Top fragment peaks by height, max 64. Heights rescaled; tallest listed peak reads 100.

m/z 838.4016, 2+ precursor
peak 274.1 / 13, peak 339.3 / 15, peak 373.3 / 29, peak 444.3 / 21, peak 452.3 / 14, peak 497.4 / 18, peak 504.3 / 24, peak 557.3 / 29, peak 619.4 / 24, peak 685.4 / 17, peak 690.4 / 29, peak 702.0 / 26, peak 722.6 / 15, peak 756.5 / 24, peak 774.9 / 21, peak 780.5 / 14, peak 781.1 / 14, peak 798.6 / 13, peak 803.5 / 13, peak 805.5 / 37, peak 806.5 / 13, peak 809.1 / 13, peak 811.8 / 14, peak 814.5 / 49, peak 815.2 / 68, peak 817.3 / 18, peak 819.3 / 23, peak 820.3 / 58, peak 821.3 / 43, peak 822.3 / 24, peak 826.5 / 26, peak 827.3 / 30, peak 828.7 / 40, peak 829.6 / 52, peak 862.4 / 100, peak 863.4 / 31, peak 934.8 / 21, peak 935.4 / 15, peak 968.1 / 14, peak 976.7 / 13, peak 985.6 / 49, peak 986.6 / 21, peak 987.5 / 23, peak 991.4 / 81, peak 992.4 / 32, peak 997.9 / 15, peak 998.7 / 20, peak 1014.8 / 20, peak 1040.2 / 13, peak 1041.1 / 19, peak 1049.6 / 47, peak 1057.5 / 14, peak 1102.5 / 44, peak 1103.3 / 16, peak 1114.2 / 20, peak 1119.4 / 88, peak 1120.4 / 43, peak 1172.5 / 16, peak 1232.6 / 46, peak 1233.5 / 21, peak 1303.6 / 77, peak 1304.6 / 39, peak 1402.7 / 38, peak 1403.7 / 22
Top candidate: C(pam)VVALQEGDADTLDR (0.75)
Identified fragments: y4 (504.3), y5 (619.4), y6 (690.4), y7 (805.5), y8 (862.4), y9 (991.4), y10 (1119.4), y11 (1232.6), y12 (1303.6), y13 (1402.7), y13++ (702.0), b2 (274.1), b3 (373.3), b4 (444.3), b5 (557.3), b6 (685.4), b7 (814.5), b10 (1057.5), b11 (1172.5), precursor-H2O++ (829.6), y7 13C (806.5), y8 13C (863.4), y9 13C (992.4), y10 13C (1120.4), y11 13C (1233.5), y12 13C (1304.6), y13 13C (1403.7)

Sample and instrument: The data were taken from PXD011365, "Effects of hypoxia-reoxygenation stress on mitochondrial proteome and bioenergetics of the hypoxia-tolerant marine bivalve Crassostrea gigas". The sample originates from Magallana gigas. Sample conditions: material: gill mitochondria; extract: phosphoprotein-enriched mitochondrial proteins. The protease here was trypsin. Peptides were fragmented with CID. Fragment masses are of low resolution, good to about 0.5 m/z.